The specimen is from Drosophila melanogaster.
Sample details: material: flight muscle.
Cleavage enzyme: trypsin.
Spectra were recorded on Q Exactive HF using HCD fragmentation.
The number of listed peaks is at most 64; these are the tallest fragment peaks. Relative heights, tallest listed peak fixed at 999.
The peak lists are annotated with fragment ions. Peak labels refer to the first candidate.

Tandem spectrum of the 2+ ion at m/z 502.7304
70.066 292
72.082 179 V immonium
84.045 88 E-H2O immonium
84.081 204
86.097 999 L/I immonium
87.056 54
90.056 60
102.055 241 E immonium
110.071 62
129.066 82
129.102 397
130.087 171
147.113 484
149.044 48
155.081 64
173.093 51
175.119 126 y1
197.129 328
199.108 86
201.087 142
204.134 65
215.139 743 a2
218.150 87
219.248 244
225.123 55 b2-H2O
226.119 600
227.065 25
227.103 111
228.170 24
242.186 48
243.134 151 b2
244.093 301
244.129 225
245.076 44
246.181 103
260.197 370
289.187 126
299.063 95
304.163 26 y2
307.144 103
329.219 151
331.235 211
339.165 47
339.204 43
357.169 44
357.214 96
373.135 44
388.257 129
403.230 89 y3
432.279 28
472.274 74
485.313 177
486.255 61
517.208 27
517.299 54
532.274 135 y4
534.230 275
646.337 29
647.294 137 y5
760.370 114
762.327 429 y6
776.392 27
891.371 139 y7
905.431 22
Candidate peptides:
- LEDDEVER 0.99
Monoisotopic mass: 1003.4458 Da | Precursor error: +0.4 ppm | Matched intensity: 34% | Bonds covered: 7 of 7 | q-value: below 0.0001 | Observed mass: 1003.446 Da | Residues whose order the peaks leave open: none
Likely also present: EINEEVAAK (2+), giving y1 147.113; y2 218.150; y3 289.187; y4 388.257; y5 517.299; y6 646.337